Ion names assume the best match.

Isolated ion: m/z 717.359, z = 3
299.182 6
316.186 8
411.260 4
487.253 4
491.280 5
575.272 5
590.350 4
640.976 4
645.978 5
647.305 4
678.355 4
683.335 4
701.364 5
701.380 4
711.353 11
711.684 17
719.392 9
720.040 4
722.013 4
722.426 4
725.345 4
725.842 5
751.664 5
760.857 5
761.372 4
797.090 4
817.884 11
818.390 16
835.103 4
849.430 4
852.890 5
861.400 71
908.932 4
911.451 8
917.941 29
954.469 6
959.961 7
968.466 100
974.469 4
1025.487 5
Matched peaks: y17(2+) at 968.466, y15(2+) at 861.400, y16(2+) at 917.941, precursor-NH3(3+) at 711.684, y14(2+)+i at 818.390, y14(2+) at 817.884, precursor-H2O(3+) at 711.353, y6 at 719.392, b3 at 316.186, y17-NH3(2+) at 959.961, y15-NH3(2+) at 852.890, y12(2+)+i at 725.842, y17(3+) at 645.978, y9(2+) at 575.272, y4 at 491.280, y13(2+) at 760.857, y12(2+) at 725.345, b4-H2O at 411.260, y16-H2O(2+) at 908.932, b7 at 701.380
Assignment: TITISNASNVDWEDITKDK
Estimated probability: 99%
Molecular formula: C92H148N24O35
Monoisotopic mass: 2149.0539 Da
Bonds covered: 9 of 18
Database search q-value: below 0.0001
Stretches of unproven order: T1-I2, S8-V10, D11-E13, D14-I15, T16-K19

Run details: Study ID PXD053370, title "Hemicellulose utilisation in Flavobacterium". Sample from Flavobacterium sp. F52. Sample details: strain: DSM2064 (UW101); material: whole cells; medium: minimal A medium with xyloglucan. Digest: trypsin. Analysis was carried out on Orbitrap Fusion.